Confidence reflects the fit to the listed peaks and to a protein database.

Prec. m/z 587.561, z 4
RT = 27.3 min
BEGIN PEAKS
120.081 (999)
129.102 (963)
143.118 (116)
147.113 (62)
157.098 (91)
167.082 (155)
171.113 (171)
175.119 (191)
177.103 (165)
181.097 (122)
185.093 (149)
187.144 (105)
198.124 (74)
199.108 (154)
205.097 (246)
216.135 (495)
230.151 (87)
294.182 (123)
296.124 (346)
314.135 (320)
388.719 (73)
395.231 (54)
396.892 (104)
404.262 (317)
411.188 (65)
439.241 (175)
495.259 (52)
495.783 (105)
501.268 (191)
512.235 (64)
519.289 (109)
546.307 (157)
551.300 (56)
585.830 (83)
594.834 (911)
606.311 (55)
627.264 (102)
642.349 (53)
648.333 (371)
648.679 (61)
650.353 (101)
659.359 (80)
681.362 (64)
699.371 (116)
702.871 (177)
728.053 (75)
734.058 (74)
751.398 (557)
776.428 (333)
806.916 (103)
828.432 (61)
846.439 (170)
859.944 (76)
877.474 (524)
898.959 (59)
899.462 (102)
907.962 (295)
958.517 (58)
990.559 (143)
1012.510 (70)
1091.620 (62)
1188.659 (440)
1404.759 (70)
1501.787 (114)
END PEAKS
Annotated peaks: 175.119 (y1); 404.262 (y3); 519.289 (y4); 648.333 (y5); 776.428 (y6); 388.719 (y6(2+)); 877.474 (y7); 439.241 (y7(2+)); 990.559 (y8); 495.783 (y8(2+)); 546.307 (y9(2+)); 1188.659 (y10); 594.834 (y10(2+)); 396.892 (y10(3+)); 659.359 (y11(2+)); 702.871 (y12(2+)); 1501.787 (y13); 751.398 (y13(2+)); 501.268 (y13(3+)); 907.962 (y16(2+)); 734.058 (y20(3+)); 205.097 (b2); 846.439 (b8); 585.830 (y10-18(2+)); 650.353 (y11-18(2+)); 806.916 (y14-18(2+)); 898.959 (y16-18(2+)); 828.432 (b8-18); 1012.510 (b10-18); 177.103 (a2); 143.118 (int GL-28); 157.098 (int PS-28); 167.082 (int PS-18); 171.113 (int GL); 181.097 (int PT-18); 185.093 (int PS); 198.124 (int SK-18); 199.108 (int PT); 216.135 (int SK); 230.151 (int TK); 296.124 (int PSE-18); 314.135 (int PSE); 411.188 (int PSEP); 512.235 (int PSEPT); 627.264 (int PSEPSE); 120.081 (F immonium); 899.462 (y16-18(2+) M+1)
Top candidate: FGLSKPSEPSEPTITKEDKTR
Chance of being right: 99%
PTMs: none | Formula: C102H167N27O36 | Bond coverage: 15 of 20 | Organism: Homo sapiens | Observed mass: 2346.215 Da | Order not fixed by the main ion series: L3-K5, P6-E8, K19-T20

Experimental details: The sample material stems from Homo sapiens. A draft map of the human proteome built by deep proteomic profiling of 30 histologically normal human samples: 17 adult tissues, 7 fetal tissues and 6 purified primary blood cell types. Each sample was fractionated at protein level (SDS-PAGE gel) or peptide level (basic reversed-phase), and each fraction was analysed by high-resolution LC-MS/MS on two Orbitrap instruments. Sample details: clinical group: histologically normal; time: fetal; material: heart; extract: basic reversed-phase peptide fractionation; method: basic reversed-phase fractionation, LTQ Orbitrap Elite; fraction: 20. Digestion: trypsin. Fragmentation | HCD.